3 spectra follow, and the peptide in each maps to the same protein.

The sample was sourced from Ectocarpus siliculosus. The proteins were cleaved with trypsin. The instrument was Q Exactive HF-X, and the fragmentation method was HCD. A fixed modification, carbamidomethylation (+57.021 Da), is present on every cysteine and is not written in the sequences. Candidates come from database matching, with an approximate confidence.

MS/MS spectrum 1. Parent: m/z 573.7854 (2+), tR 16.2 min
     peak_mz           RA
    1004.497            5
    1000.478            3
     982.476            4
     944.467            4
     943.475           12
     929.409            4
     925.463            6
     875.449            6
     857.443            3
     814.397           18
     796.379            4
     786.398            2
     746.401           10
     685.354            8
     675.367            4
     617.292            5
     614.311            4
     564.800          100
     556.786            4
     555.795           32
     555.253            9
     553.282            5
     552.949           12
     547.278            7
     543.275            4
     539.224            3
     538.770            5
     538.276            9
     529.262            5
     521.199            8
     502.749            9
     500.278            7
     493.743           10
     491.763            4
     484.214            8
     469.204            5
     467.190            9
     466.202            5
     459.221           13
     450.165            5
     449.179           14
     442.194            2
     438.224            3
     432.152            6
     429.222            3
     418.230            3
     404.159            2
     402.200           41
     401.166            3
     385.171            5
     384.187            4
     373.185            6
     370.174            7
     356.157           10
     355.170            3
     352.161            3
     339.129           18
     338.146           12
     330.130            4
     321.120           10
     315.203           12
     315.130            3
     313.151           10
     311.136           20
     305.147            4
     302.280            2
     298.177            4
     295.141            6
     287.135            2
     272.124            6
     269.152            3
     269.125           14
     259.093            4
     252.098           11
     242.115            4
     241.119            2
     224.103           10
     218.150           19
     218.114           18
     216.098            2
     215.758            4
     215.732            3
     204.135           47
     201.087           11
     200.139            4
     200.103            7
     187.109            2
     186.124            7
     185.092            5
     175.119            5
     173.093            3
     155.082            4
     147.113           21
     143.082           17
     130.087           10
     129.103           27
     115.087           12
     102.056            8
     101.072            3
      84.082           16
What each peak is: immonium K-NH3 at 84.082, immonium E at 102.056, a2+ at 115.087, y1-H2O+ at 129.103, y1-NH3+ at 130.087, b2+ at 143.082, y1+ at 147.113, y2-H2O+ at 200.139, y2+ at 218.150, b3+ at 272.124, b4+ at 401.166, y4+ at 418.230, y8-H2O++ at 429.222, y8++ at 438.224, y9-H2O++ at 493.743, y9++ at 502.749, y5-H2O+ at 529.262, y10++ at 538.276, y5+ at 547.278, y6+ at 675.367, y7+ at 746.401, y8-H2O+ at 857.443, y8+ at 875.449, b9+ at 929.409, b10+ at 1000.478, y9+ at 1004.497
Possible peptides:
1. AAEEAKEAEAK (very high)

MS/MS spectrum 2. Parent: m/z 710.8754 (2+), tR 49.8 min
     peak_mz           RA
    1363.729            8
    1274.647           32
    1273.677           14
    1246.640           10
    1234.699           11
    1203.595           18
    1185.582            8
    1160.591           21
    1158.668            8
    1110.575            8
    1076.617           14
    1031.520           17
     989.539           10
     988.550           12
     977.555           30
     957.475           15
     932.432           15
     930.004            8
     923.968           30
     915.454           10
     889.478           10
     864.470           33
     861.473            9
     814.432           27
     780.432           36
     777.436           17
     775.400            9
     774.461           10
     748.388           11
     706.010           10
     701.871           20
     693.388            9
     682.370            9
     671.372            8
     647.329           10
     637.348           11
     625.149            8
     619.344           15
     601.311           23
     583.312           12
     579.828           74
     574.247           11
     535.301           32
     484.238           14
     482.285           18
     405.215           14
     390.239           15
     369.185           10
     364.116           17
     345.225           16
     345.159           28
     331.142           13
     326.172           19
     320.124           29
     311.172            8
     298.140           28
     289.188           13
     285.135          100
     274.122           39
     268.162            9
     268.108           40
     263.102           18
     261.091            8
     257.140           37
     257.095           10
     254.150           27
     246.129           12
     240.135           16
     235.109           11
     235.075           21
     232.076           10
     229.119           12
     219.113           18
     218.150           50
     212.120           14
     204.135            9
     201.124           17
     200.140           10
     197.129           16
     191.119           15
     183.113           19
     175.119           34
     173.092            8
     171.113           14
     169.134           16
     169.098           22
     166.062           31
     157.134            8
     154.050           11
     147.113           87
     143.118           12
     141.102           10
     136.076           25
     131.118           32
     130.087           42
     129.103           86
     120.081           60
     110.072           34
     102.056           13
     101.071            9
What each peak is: immonium E at 102.056, immonium F at 120.081, y1-H2O+ at 129.103, y1-NH3+ at 130.087, y1+ at 147.113, y2-H2O+ at 200.140, y2-NH3+ at 201.124, y2+ at 218.150, a2+ at 235.109, b2+ at 263.102, y3+ at 289.188, b3+ at 320.124, y4+ at 390.239, y11++ at 579.828, y6-NH3+ at 601.311, y12++ at 637.348, precursor-H2O++ at 701.871, y7+ at 774.461, y8+ at 889.478, y9+ at 988.550, b9+ at 1031.520, y11+ at 1158.668, b11-H2O+ at 1185.582, b11+ at 1203.595, a12+ at 1246.640, y12+ at 1273.677, b12+ at 1274.647
Possible peptides:
1. FDGLVDRVETAAK (very high)
Probable second peptide in the scan: LCAVEPVESAVLSGGKPGPHK (3+, m/z 711.38): b2+ at 274.122, b3+ at 345.159, y5+ at 535.301, y8+ at 777.436, y9+ at 864.470, y10+ at 977.555, y13+ at 1234.699

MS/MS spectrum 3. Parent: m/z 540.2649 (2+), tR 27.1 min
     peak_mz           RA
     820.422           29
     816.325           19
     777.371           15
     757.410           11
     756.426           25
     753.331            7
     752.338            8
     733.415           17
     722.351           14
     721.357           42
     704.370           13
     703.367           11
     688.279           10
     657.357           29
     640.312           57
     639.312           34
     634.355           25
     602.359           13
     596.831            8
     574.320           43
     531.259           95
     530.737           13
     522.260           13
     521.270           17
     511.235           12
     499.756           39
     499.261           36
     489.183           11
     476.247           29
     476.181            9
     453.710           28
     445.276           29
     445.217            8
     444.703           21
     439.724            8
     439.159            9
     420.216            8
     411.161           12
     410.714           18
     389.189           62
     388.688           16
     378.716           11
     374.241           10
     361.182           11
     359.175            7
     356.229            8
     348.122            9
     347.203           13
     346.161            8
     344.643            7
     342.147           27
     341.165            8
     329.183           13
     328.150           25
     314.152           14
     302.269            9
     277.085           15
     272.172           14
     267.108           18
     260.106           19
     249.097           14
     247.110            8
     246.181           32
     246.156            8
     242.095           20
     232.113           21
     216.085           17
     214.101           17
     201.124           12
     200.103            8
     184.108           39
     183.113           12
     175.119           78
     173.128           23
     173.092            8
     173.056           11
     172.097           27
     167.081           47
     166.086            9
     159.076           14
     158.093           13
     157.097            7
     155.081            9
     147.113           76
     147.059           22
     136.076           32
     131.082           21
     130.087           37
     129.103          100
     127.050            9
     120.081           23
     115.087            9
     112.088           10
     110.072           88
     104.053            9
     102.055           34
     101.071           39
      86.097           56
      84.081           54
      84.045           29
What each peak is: immonium E-H2O at 84.045, immonium K-NH3 at 84.081, a1+ at 101.071, immonium E at 102.055, immonium M at 104.053, y1-H2O+ at 129.103, y1-NH3+ at 130.087, y1+ at 147.113, a2+ at 232.113, b2-H2O+ at 242.095, y2+ at 246.181, b2+ at 260.106, y6-CH4SO++ at 329.183, b3-H2O+ at 341.165, b3-NH3+ at 342.147, int. M[Oxidation]EA at 348.122, y3-H2O+ at 356.229, b3+ at 359.175, y6++ at 361.182, y3+ at 374.241, y7-CH4SO++ at 378.716, y7++ at 410.714, y4+ at 445.276, int. M[Oxidation]EAQ at 476.181, b4-NH3+ at 489.183, precursor-H2O++ at 531.259, y5+ at 574.320, y6-CH4SO+ at 657.357, b6-H2O+ at 688.279, y6+ at 721.357, y7-CH4SO+ at 756.426, y7+ at 820.422
Possible peptides:
1. QMVM[Oxidation]EAQVK (very high)

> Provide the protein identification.
TolA protein (Esi_0030_0106, D8LKJ5).

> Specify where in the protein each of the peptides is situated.
FDGLVDRVETAAK (61-73), QMVMEAQVK (223-231), AAEEAKEAEAK (397-407).

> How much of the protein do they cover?
A total of 33 of 723 residues (5%).